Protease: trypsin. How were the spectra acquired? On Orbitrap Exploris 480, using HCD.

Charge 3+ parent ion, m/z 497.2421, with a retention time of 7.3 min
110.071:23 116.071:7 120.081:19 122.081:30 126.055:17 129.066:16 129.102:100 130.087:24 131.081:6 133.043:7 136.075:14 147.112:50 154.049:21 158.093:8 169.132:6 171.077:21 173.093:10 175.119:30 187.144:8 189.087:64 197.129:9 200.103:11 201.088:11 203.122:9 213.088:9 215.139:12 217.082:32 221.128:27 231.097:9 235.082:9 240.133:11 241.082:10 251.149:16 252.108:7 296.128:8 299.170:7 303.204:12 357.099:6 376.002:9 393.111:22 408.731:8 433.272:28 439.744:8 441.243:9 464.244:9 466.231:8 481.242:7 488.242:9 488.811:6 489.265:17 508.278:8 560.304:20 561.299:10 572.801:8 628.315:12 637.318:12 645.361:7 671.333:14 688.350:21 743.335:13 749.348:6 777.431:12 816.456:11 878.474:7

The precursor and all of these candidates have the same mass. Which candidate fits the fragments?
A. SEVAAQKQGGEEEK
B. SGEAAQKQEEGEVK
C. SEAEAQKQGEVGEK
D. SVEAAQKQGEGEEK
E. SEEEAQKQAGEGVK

E. Number of matched b and y ions: 3 for A, 1 for B, 3 for C, 1 for D and 10 for E.

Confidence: almost certain
Fragment matches: 147.112 (y1); 303.204 (y3); 489.265 (y5); 560.304 (y6); 816.456 (y8); 408.731 (y8++); 508.278 (y10++); 572.801 (y11++); 637.318 (y12++); 217.082 (b2); 129.102 (y1-H2O); 130.087 (y1-NH3); 671.333 (y7-NH3); 464.244 (y9-NH3++); 628.315 (y12-H2O++); 189.087 (a2)